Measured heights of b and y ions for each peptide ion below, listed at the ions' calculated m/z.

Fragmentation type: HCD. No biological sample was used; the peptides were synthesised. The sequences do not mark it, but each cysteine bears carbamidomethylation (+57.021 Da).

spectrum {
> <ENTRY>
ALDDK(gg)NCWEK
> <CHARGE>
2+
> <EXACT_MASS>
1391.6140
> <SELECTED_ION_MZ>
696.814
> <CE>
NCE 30
<147.1128, 31> y1
<185.1284, 47> b2
<276.1554, 22> y2
<300.1554, 17> b3
<415.1823, 5> b4
<462.2347, 21> y3
<489.7267, 14> y6++
<547.2402, 16> y7++
<604.7537, 47> y8++
<622.2654, 32> y4
<657.3203, 9> b5
<661.2957, 28> y9++
<736.3083, 59> y5
<771.3632, 3> b6
<931.3938, 8> b7
<978.4462, 33> y6
<1093.4731, 39> y7
<1117.4731, 7> b8
<1208.5001, 100> y8
<1246.5157, 5> b9
}

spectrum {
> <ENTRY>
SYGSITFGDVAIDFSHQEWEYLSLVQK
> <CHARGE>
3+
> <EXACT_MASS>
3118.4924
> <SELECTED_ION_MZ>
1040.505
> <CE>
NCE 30
<147.1128, 15> y1
<244.1656, 2> y4++
<251.1026, 100> b2
<275.1714, 55> y2
<308.1241, 66> b3
<374.2398, 51> y3
<395.1561, 64> b4
<487.3239, 30> y4
<508.2402, 11> b5
<574.3559, 64> y5
<609.2878, 6> b6
<687.4399, 17> y6
<780.3963, 11> y12++
<850.5033, 26> y7
<897.4465, 4> y14++
<928.4047, 4> b9
<954.9600, 15> y15++
<979.5459, 15> y8
<1011.5020, 19> y16++
<1047.0205, 26> y17++
<1096.5548, 19> y18++
<1165.6252, 19> y9
<1182.5790, 34> y20++
<1256.1132, 17> y21++
<1294.6677, 13> y10
<1306.6370, 26> y22++
<1363.1791, 4> y23++
<1559.7853, 11> y12
<1646.8173, 11> y13
<1793.8857, 4> y14
}

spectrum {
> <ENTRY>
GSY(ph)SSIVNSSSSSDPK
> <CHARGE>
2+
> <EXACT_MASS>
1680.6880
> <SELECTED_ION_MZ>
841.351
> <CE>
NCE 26
<244.1656, 59> y2
<388.0904, 18> b3
<446.2245, 3> y4
<475.1225, 13> b4
<533.2566, 7> y5
<562.1545, 4> b5
<620.2886, 10> y6
<675.2385, 13> b6
<707.3206, 17> y7
<774.3069, 15> b7
<794.3527, 26> y8
<888.3499, 3> b8
<908.3956, 92> y9
<975.3819, 2> b9
<1007.4640, 100> y10
<1120.5481, 24> y11
<1207.5801, 25> y12
<1294.6121, 19> y13
<1438.5370, 19> b14
}

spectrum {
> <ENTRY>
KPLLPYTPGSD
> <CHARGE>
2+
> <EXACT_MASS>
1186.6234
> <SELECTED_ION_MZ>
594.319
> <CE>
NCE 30
<134.0448, 4> y1
<221.0768, 16> y2
<226.1550, 5> b2
<278.0983, 4> y3
<339.2391, 6> b3
<375.1510, 100> y4
<407.2471, 1> b7++
<452.3231, 39> b4
<476.1987, 10> y5
<484.2842, 2> b9++
<527.8002, 2> b10++
<549.3759, 2> b5
<712.4392, 7> b6
<736.3148, 12> y7
<813.4869, 54> b7
<967.5612, 7> b9
<1054.5931, 2> b10
}

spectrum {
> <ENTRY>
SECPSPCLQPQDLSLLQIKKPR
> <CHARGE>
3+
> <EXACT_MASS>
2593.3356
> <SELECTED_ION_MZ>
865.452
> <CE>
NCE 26
<175.1190, 2> y1
<217.0819, 8> b2
<272.1717, 5> y2
<377.1125, 34> b3
<400.2667, 4> y3
<528.3616, 2> y4
<561.1973, 4> b5
<598.3979, 3> y10++
<641.4457, 2> y5
<768.4670, 29> y13++
<832.4963, 8> y14++
<882.5883, 3> y7
<889.0383, 7> y15++
<969.0536, 6> y16++
<1017.5801, 77> y17++
<1059.4233, 3> b9
<1061.0961, 16> y18++
<1082.7045, 3> y9
<1109.6224, 100> y19++
<1189.6378, 6> y20++
<1195.7885, 4> y10
<1284.5348, 2> b11
<1535.9268, 10> y13
}

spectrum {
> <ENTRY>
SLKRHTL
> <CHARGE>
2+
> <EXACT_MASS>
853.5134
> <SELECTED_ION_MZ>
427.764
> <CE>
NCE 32
<132.1019, 9> y1
<201.1234, 11> b2
<233.1496, 24> y2
<311.6928, 22> b5++
<327.7059, 28> y5++
<362.2166, 33> b6++
<370.2085, 7> y3
<384.2480, 16> y6++
<485.3195, 23> b4
<526.3096, 26> y4
<622.3784, 20> b5
<654.4045, 100> y5
<767.4886, 5> y6
}

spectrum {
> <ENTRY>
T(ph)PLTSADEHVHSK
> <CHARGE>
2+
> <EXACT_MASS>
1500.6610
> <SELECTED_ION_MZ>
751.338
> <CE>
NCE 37
<147.1128, 5> y1
<234.1448, 22> y2
<279.0740, 3> b2
<371.2037, 62> y3
<392.1581, 4> b3
<470.2722, 18> y4
<555.7623, 9> y10++
<607.3311, 19> y5
<612.3044, 5> y11++
<660.8307, 10> y12++
<736.3737, 22> y6
<851.4006, 21> y7
<922.4377, 17> y8
<1009.4697, 34> y9
<1110.5175, 100> y10
<1223.6014, 17> y11
<1320.6543, 6> y12
}

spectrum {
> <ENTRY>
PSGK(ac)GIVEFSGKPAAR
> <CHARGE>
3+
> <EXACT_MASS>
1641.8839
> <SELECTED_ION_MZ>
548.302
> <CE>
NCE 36
<175.1190, 17> y1
<185.0921, 11> b2
<207.6266, 3> y4++
<343.7008, 9> y7++
<412.2191, 16> b4
<414.2459, 100> y4
<417.2350, 13> y8++
<469.2405, 20> b5
<481.7563, 4> y9++
<531.2905, 9> y10++
<542.3409, 4> y5
<582.3246, 35> b6
<599.3624, 40> y6
<616.3433, 14> y12++
<681.3930, 12> b7
<686.3944, 57> y7
<699.3748, 3> b14++
<773.4229, 3> y15++
<810.4356, 13> b8
<833.4628, 44> y8
<962.5054, 48> y9
<1061.5739, 37> y10
<1174.6578, 4> y11
<1231.6793, 19> y12
}

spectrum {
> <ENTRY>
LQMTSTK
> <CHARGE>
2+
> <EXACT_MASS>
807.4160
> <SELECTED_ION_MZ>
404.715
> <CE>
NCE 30
<147.1128, 59> y1
<242.1499, 30> b2
<248.1605, 39> y2
<335.1925, 22> y3
<436.2402, 22> y4
<567.2807, 100> y5
<695.3392, 41> y6
}

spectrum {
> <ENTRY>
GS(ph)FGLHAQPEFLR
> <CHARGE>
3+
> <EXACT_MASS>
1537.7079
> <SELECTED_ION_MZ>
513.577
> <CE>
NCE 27
<175.1190, 4> y1
<225.0271, 3> b2
<288.2030, 3> y2
<331.1870, 39> y5++
<395.2163, 1> y6++
<435.2714, 15> y3
<499.2643, 8> y8++
<555.8063, 4> y9++
<564.3140, 7> y4
<584.3171, 42> y10++
<657.8513, 16> y11++
<661.3668, 100> y5
<789.4254, 9> y6
<860.4625, 8> y7
}

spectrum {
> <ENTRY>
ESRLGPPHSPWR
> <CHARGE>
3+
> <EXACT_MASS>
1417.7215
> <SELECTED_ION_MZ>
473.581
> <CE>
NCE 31
<175.1190, 17> y1
<229.6292, 4> y3++
<272.1479, 4> b5++
<273.1452, 1> y4++
<320.6743, 69> b6++
<341.6746, 2> y5++
<361.1983, 4> y2
<369.2007, 25> b7++
<373.1830, 4> b3
<390.2010, 5> y6++
<437.7301, 25> b8++
<438.7274, 9> y7++
<458.2510, 71> y3
<467.2381, 10> y8++
<481.2462, 19> b9++
<486.2671, 2> b4
<523.7802, 2> y9++
<529.7725, 1> b10++
<543.2885, 70> b5
<545.2831, 100> y4
<601.8307, 1> y10++
<622.8122, 1> b11++
<640.3413, 11> b6
<645.3467, 5> y11++
<682.3420, 39> y5
<737.3940, 4> b7
<779.3947, 28> y6
<874.4530, 2> b8
<961.4850, 1> b9
}